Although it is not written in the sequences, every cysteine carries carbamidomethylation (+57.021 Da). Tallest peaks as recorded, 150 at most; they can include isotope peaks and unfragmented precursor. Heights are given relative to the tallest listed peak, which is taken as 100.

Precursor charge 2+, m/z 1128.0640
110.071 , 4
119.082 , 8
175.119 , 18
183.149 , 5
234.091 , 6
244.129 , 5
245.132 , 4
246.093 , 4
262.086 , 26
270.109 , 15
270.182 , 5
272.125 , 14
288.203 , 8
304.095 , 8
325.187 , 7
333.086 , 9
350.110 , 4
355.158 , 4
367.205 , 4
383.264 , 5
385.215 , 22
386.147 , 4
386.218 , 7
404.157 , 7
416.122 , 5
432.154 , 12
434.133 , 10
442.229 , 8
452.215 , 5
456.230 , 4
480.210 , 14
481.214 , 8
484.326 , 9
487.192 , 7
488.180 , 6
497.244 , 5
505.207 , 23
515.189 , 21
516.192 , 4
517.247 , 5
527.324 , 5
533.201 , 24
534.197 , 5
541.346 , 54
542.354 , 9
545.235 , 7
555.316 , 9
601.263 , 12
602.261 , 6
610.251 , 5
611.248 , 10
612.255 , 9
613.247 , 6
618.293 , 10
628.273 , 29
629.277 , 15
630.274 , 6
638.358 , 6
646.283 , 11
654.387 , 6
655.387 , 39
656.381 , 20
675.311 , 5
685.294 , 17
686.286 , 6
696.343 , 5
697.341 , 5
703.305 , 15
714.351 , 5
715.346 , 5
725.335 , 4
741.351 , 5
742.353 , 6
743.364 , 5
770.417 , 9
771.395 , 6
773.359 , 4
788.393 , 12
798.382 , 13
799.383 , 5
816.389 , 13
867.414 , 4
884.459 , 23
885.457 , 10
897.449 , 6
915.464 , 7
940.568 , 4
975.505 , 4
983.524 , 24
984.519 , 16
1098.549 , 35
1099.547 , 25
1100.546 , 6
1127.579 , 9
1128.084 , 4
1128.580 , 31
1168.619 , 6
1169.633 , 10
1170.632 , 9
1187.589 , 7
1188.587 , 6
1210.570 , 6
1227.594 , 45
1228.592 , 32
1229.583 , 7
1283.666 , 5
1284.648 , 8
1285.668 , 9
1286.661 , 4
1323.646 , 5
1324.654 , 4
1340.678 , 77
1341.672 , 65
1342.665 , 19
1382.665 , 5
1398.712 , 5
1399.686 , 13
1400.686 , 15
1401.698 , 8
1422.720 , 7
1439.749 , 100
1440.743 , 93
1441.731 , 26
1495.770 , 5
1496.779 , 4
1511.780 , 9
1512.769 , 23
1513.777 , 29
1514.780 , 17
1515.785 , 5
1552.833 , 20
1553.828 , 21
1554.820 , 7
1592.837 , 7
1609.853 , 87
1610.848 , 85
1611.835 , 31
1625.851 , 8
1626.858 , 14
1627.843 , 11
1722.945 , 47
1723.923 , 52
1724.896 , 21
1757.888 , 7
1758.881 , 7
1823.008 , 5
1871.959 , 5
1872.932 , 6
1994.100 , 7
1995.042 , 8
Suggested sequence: TCN[Deamidated]GVLGIVLEDVNDNGPVIR (confidence 0.98)
PTMs: deamidation on N3
Elemental formula: C95H159N27O34S
Matched intensity: 63%
Bond coverage: 17 of 20
From protein: Desmocollin 2 (DSC2, A0A3Q1M6K2)
Organism: Bos taurus
Measured neutral mass: 2254.113 Da
Fragment assignments: 1439.749 (y13+); 1440.743 (y13+ 13C); 1609.853 (y15+); 1610.848 (y15+ 13C); 1340.678 (y12+); 1341.672 (y12+ 13C); 541.346 (y5+); 1722.945 (y16+); 1227.594 (y11+); 655.387 (y6+); 1098.549 (y10+); 1228.592 (y11+ 13C); 628.273 (b6-H2O+); 262.086 (b2+); 1099.547 (y10+ 13C); 533.201 (b5+); 983.524 (y9+); 505.207 (a5+); 884.459 (y8+); 515.189 (b5-H2O+); 1553.828 (y14+ 13C); 1552.833 (y14+); 1342.665 (y12+ 13C2); 175.119 (y1+); 685.294 (b7-H2O+); 984.519 (y9+ 13C); 703.305 (b7+); 629.277 (b6-H2O+ 13C); 272.125 (N[Deamidated]GV internal); 798.382 (b8-H2O+); 816.389 (b8+); 788.393 (a8+); 432.154 (CN[Deamidated]GV internal); 646.283 (b6+); 885.457 (y8+ 13C); 618.293 (a6+); 434.133 (b4+); 542.354 (y5+ 13C); 484.326 (y4+); 333.086 (CN[Deamidated]G internal); 770.417 (y7+); 288.203 (y2+); 915.464 (b9+); 1592.837 (y15-NH3+); 1554.820 (y14+ 13C2); 1422.720 (y13-NH3+); 897.449 (b9-H2O+); 1210.570 (y11-NH3+); 1100.546 (y10+ 13C2); 686.286 (b7-NH3+); 638.358 (y6-NH3+); 234.091 (a2+); 675.311 (a7+); 1323.646 (y12-NH3+); 383.264 (VLGI internal); 416.122 (b4-H2O+); 799.383 (b8-H2O+ 13C); 270.182 (GVL internal); 516.192 (b5-H2O+ 13C); 1324.654 (y12-NH3+ 13C)

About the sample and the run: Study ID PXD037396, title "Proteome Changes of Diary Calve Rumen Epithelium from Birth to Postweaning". The sample was sourced from Bos taurus. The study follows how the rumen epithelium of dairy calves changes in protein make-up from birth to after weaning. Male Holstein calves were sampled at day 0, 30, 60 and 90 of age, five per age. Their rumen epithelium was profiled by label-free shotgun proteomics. Sample conditions: strain: Holstein; material: rumen epithelium. Proteins were subjected to digestion with trypsin. Precursors were fragmented using HCD; instrument: Q Exactive HF.